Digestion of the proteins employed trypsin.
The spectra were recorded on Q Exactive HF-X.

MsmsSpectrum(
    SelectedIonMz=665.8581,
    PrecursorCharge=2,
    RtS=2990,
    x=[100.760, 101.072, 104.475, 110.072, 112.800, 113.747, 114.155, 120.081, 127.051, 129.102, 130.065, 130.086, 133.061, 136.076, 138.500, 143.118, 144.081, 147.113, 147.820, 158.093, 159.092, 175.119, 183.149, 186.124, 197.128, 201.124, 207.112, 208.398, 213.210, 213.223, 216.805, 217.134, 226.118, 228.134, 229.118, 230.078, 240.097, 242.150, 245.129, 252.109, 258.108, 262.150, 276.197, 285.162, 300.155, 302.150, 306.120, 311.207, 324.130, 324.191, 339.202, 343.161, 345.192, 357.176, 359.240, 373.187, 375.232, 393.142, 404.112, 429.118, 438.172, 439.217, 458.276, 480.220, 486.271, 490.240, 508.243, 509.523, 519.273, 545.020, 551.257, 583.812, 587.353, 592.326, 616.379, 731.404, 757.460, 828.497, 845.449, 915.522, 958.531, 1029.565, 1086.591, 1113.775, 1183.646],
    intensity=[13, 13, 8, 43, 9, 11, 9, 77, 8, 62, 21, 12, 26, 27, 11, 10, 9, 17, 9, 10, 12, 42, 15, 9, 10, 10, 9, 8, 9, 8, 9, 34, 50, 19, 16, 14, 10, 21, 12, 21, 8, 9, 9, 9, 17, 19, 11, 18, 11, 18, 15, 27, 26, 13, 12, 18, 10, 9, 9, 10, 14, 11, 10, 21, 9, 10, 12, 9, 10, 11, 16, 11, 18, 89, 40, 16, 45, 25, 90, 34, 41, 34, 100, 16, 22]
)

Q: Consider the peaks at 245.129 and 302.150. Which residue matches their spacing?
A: The spacing of 57.021 matches glycine (G), whose residue mass is 57.021.

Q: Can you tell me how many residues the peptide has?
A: It has 12 residues.

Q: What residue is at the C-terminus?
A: Arginine, symbol R.

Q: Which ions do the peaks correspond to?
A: [(101.072, "imm. Q"), (120.081, "imm. F"), (158.093, "y1-NH3"), (175.119, "y1"), (217.134, "a2"), (226.118, "int. PGA"), (242.150, "int. GAI"), (245.129, "b2"), (262.150, "y2"), (302.150, "b3"), (339.202, "int. PGAI"), (343.161, "int. IND"), (345.192, "a4"), (357.176, "int. DLQ"), (373.187, "b4"), (375.232, "y3"), (458.276, "a5"), (486.271, "b5"), (583.812, "y11-NH3²⁺"), (592.326, "y11²⁺"), (616.379, "y5"), (731.404, "y6"), (845.449, "y7"), (958.531, "y8"), (1029.565, "y9"), (1086.591, "y10"), (1183.646, "y11")]

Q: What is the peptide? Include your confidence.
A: FPGAINDLQLSR
Match confidence: 0.99

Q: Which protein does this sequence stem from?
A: Lipoprotein LpqB (lpqB, P9WK37, Mycobacterium tuberculosis), residues 443 to 454.